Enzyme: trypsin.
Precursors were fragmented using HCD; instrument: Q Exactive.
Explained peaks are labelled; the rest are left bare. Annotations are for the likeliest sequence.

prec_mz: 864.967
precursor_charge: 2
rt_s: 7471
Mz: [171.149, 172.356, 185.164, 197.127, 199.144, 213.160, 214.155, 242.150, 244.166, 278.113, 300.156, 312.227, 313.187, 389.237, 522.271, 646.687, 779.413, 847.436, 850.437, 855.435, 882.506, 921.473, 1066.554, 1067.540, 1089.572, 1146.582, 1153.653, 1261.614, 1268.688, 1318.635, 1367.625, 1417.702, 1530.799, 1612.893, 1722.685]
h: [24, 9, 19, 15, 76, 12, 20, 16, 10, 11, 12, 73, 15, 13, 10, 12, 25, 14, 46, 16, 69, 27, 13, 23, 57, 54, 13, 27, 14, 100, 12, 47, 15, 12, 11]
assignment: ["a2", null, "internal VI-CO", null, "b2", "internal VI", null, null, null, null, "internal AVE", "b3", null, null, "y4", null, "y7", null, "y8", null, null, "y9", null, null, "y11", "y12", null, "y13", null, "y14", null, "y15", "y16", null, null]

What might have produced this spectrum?
1. VVIVGN(deam)GPAAASAVEAFR (firm, 99%)

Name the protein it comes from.
NADH oxidase (nox, O67007), residues 3 to 20.